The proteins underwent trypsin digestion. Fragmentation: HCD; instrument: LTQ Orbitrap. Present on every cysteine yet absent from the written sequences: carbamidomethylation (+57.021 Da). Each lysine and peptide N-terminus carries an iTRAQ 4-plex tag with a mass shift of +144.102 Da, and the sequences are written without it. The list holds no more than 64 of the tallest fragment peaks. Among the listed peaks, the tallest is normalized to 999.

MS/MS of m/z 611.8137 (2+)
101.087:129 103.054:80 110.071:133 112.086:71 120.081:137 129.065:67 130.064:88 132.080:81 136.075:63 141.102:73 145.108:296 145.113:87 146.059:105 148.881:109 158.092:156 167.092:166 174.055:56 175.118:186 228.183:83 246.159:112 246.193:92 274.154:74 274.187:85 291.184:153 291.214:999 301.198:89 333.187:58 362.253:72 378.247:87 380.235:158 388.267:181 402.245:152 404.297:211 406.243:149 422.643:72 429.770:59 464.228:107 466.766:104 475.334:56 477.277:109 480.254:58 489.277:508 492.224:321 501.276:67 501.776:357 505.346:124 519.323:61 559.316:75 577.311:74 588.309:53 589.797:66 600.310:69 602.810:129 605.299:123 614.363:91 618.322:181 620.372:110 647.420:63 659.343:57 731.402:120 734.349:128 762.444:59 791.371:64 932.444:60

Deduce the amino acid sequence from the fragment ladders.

Precursor m/z = 611.8137, charge = 2+, neutral mass = 1221.613 Da.

y ions, from the C-terminus, starting at water plus a proton (19.018):
y1 175.118: +156.100 = R
y3 333.187: +158.069 = possibly A + S, or G + T (order not shown)
y(n) 489.277: +156.090 = possibly R, or G + V (order not shown)
y(n) 618.322: +129.045 = E
y(n) 731.402: +113.080 = L/I
Taking the last y ion from MH+ leaves 491.22 = a gap that this step does not resolve

b ladder as read from the N-terminus, with a proton (1.007) as the base:
b1 274.154: +273.147 = E with the terminal +144.10
b(n) 492.224: +218.070 = possibly A + M(+15.99), or M + S (order not shown)
b(n) 605.299: +113.075 = L/I
b(n) 734.349: +129.050 = E
b(n) 791.371: +57.022 = G

From b 791.371, y 333.187 and the neutral mass: 99.07 = V

Result: E[218.070]LEGV[158.069]R, incomplete where a mass is shown. Read L as L or I.

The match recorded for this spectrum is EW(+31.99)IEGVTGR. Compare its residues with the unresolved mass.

The gap of 218.070 is W(+31.99), calculated 218.069.
The gap of 158.069 is TG, calculated 158.069.
Calculated mass 1221.611 Da; observed 1221.613 Da.

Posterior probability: 90%
Peak assignments:
175.118,y1
333.187,y3
489.277,y5
618.322,y6
731.402,y7
274.154,b1
492.224,b2
605.299,b3
734.349,b4
791.371,b5
158.092,y1-17
600.310,y6-18
932.444,y8-17
246.159,a1
464.228,a2
577.311,a3
602.810,precursor-18^2
112.086,Imm-R-17
145.108,intact tag